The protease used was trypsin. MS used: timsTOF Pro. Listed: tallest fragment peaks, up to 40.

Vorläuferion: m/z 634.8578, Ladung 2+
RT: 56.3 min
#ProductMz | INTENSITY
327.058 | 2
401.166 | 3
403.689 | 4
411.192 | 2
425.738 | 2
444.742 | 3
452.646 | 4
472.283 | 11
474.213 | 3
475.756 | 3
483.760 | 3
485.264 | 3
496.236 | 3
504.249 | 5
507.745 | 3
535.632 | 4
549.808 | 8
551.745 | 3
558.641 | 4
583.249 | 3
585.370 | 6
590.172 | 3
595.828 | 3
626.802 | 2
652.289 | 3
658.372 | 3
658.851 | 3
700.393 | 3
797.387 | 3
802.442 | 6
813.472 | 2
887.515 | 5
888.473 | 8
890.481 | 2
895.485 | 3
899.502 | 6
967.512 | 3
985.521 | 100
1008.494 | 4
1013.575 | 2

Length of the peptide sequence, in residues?
A total of 12 residues.

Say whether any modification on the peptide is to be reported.
No reportable modification.

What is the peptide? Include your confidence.
AVIPSTDIPISR, probability 0.99

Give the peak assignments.
PSTD internal (401.166) | y8²⁺ (444.742) | y4 (472.283) | y10²⁺ (549.808) | y5 (585.370) | y6 (700.393) | y8 (888.473) | y9-H2O (967.512) | y9 (985.521)

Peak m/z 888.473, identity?
mz=888.473; ion=y8; description=the last 8 residues (STDIPISR), charge 1+

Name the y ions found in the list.
y4, y5, y6, y8, y9 and y10.